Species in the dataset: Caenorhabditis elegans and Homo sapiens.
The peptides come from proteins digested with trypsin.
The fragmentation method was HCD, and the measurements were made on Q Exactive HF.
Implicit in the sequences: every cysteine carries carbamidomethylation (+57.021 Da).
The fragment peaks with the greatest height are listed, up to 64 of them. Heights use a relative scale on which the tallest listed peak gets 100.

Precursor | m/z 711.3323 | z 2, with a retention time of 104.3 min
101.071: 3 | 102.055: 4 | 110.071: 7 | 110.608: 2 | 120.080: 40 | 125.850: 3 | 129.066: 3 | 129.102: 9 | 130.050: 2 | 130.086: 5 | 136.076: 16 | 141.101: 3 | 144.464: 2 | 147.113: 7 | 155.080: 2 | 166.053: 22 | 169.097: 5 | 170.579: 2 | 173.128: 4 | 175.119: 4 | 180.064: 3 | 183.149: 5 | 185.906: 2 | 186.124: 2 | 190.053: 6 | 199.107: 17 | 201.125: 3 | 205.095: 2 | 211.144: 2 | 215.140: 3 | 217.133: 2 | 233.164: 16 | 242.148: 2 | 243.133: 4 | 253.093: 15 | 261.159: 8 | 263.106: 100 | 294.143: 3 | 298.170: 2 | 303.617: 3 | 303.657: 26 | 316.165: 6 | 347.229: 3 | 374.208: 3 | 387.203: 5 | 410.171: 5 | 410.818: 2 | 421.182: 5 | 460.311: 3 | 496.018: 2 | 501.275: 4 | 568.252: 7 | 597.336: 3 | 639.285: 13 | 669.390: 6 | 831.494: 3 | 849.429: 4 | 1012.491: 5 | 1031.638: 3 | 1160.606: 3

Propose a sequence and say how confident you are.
{"DHPAFAPLYFPM(ox)": 0.99}

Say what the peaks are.
y1 166.05 | y2 263.11 | y3 410.17 | b2 253.09 | b4 421.18 | b5 568.25 | b6 639.29 | b8 849.43 | b9 1012.49 | y1-CH4SO 102.06 | y2-CH4SO 199.11 | int(PA-CO) 141.10 | int(PA) 169.10 | int(PL-CO) 183.15 | int(PL) 211.14 | int(PAF) 316.17 | int(PLY) 374.21 | int(PAFA) 387.20 | int(PAFAPL) 597.34 | imm H 110.07 | imm F 120.08 | imm Y 136.08